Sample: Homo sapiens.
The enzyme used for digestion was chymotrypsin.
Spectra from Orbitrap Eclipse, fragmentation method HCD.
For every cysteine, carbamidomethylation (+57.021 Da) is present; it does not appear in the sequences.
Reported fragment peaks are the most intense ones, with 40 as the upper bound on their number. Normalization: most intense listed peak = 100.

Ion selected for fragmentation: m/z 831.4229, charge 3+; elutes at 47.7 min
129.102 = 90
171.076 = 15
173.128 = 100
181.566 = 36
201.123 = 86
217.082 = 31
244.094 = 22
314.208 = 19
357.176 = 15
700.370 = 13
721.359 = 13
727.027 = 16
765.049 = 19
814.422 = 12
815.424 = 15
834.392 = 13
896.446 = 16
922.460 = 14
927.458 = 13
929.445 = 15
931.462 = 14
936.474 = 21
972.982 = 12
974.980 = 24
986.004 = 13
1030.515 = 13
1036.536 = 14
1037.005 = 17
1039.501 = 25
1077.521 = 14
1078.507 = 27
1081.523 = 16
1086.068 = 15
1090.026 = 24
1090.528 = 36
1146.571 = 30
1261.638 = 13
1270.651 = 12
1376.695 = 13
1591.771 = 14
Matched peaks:
- 173.13: a2
- 201.12: b2
- 217.08: y2-H2O
- 314.21: b3
- 922.46: y18-H2O 2+
- 931.46: y18 2+
- 974.98: y19 2+
- 1036.54: b20 2+
- 1039.50: y20 2+
- 1081.52: y21-NH3 2+
- 1086.07: b21 2+
- 1090.03: y21 2+
- 1090.53: y21 2+ isotope
- 1146.57: y22 2+
- 1261.64: y12
- 1591.77: y15
Best hit: TVLTESAAKNTDAVRAAKDEVSES
Estimated confidence: 90%
Modified residues: none
Monoisotopic mass: 2491.2402 Da
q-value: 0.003
Protein's organism: Homo sapiens
Observed mass: 2491.247 Da
Termini: one end was not made by the enzyme